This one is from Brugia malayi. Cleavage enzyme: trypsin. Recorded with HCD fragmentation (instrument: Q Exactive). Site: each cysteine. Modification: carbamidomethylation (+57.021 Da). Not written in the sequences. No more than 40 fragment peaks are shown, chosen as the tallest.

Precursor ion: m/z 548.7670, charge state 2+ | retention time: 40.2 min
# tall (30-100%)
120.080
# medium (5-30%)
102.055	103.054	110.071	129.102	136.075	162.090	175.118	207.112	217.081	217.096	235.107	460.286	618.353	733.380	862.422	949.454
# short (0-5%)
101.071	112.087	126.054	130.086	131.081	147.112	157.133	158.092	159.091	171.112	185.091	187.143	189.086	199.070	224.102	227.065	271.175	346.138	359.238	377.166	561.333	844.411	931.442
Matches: {"FSEDGTTAIR": "secure, 99%"}
PTMs: none
Theoretical neutral mass: 1095.5197 Da
Mass error: -0.2 ppm
Intensity explained: 77%
Bond coverage: 8 of 9
Source protein: Prolyl endopeptidase (Bm9037, A0A0J9XPQ6)
Protein positions: 189-198
Measured neutral mass: 1095.519 Da
Order not fixed by the main ion series: A8-I9
Marked peaks: 175.118 is y_1, 359.238 is y_3, 460.286 is y_4, 561.333 is y_5, 618.353 is y_6, 733.380 is y_7, 862.422 is y_8, 949.454 is y_9, 235.107 is b_2, 158.092 is y_1-NH3, 271.175 is y_2-NH3, 844.411 is y_8-H2O, 931.442 is y_9-H2O, 217.096 is b_2-H2O, 346.138 is b_3-H2O, 207.112 is a_2, 189.086 is internal SE-CO, 199.070 is internal SE-H2O, 217.081 is internal SE, 102.055 is imm E, 112.087 is imm R-NH3, 120.080 is imm F